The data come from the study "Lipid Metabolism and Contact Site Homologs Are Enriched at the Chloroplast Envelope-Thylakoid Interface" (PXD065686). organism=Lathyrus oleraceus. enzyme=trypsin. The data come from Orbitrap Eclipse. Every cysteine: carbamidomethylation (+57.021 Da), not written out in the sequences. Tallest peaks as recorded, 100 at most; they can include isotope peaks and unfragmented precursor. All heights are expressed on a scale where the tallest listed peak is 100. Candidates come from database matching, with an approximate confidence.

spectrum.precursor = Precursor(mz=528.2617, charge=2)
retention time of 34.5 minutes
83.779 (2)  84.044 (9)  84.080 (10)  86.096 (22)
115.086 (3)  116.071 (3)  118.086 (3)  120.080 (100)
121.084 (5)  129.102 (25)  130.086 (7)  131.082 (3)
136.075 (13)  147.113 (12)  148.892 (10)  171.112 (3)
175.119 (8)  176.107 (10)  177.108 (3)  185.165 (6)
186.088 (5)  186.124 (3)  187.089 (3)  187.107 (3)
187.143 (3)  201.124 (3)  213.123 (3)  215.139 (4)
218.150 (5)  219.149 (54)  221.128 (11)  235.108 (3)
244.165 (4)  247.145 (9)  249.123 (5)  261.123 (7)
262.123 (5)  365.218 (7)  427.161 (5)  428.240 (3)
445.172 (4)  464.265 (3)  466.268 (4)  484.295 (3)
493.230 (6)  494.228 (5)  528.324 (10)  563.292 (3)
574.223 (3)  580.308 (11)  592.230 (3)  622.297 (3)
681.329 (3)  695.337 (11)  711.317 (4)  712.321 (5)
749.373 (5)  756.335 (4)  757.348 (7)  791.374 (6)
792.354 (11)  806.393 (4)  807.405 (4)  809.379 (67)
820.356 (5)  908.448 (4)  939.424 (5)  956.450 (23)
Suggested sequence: VFNDNTFAK
ID confidence: high, 99%
Modified residues: none
Precursor error: +0.5 ppm
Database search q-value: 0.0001
From protein: D-3-phosphoglycerate dehydrogenase (KIW84_076834, A0A9D4VZB7)
Protein positions: 300-308
Species: Pisum sativum
Precursor neutral mass: 1054.509 Da
Peak identities:
* 84.080 = imm(K-NH3)
* 120.080 = imm(F)
* 121.084 = imm(F) M+1
* 129.102 = y1-H2O
* 130.086 = y1-NH3
* 147.113 = y1
* 201.124 = y2-NH3
* 218.150 = y2
* 219.149 = a2
* 221.128 = TF-CO internal
* 247.145 = b2
* 249.123 = TF internal
* 365.218 = y3
* 445.172 = NDNT internal
* 466.268 = y4
* 580.308 = y5
* 695.337 = y6
* 791.374 = y7-H2O
* 792.354 = y7-NH3
* 809.379 = y7
* 820.356 = b7-H2O
* 939.424 = y8-NH3
* 956.450 = y8